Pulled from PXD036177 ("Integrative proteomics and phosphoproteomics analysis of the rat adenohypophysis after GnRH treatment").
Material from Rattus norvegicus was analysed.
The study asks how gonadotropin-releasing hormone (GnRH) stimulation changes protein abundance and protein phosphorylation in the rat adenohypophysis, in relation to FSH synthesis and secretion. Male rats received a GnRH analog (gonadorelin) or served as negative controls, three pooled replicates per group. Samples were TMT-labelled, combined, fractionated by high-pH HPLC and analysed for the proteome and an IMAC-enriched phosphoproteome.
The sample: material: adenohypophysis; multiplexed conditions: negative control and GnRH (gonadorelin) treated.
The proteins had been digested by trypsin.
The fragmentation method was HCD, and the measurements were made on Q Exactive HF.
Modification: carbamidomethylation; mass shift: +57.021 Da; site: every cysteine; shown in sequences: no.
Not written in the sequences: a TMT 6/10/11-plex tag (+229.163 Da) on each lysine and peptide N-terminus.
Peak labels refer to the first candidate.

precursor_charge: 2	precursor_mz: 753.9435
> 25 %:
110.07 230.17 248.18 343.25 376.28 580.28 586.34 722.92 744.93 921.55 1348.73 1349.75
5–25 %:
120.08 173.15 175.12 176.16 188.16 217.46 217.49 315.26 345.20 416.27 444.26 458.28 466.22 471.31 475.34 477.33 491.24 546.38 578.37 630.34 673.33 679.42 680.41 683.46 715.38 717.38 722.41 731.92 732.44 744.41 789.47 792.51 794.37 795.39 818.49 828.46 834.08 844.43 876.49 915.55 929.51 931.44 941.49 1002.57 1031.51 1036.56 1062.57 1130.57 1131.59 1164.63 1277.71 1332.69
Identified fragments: {"y(1) +K": 376.28, "y(2) +T": 477.33, "y(3) +T": 578.37, "y(4) +T": 679.42, "y(5) +L": 792.51, "y(6) +E": 921.55, "y(8) +QD": 1164.63, "b(1) +L": 343.25, "b(2) +Q": 471.31, "b(3) +D": 586.34, "b(4) +E": 715.38, "b(5) +L": 828.46, "b(6) +T": 929.51, "a(1)": 315.26, "tag ion": 230.17}
Interpretation: LQDELTTTK
Conf.: very strong
Calculated monoisotopic mass: 1505.8707 Da
Cleavages seen: 8 of 8
Species: Rattus norvegicus
Measured neutral mass: 1505.872 Da
Stretches of unproven order: none
Apparently also in the isolation window: DVWSNEAVK/2 at m/z 753.42, with b(2) 444.26, y(2) 475.34, y(3) 546.38, b(4) 717.38, y(5) 789.47, y(7) 1062.57, b(8) 1130.57